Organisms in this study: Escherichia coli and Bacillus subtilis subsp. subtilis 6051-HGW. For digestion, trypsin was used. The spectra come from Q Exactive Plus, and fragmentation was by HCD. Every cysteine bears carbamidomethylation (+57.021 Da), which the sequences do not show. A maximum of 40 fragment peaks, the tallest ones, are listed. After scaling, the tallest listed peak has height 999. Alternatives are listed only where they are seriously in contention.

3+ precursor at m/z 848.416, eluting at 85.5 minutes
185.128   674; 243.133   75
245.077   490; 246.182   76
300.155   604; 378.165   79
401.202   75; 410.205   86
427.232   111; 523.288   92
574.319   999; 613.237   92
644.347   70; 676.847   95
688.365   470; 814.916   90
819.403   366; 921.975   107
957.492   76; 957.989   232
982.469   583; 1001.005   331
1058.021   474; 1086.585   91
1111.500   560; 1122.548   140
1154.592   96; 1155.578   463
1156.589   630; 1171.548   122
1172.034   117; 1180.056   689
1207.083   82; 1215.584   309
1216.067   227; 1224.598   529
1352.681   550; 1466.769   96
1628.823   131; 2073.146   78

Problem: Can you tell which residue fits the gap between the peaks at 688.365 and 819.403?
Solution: The step is 131.038; methionine (M) has residue mass 131.040 and matches it.

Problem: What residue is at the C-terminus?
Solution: Lysine [K].

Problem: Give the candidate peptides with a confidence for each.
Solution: LADENSADVYLKLEYMNPGSSVK
Match probability: 0.99

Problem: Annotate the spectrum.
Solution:
246.182  y2 +VK
574.319  y6
688.365  y7 +N
819.403  y8 +M
410.205  y8^2
982.469  y9 +Y
1111.500  y10 +E
1224.598  y11 +L
1352.681  y12 +K
676.847  y12^2
1628.823  y14 +YL
814.916  y14^2
921.975  y16^2 +DV
957.492  y17^2 +A
1001.005  y18^2 +S
1058.021  y19^2 +N
1122.548  y20^2 +E
1180.056  y21^2 +D
1215.584  y22^2 +A
185.128  b2 +LA
300.155  b3 +D
401.202  y8-H2O^2
1171.548  y21-NH3^2
1207.083  y22-NH3^2
613.237  b6-NH3
243.133  internal-LE
245.077  internal-DE
378.165  internal-DVY

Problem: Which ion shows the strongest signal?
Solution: That peak, m/z 574.319, is y6: the last 6 residues (PGSSVK), charge 1+.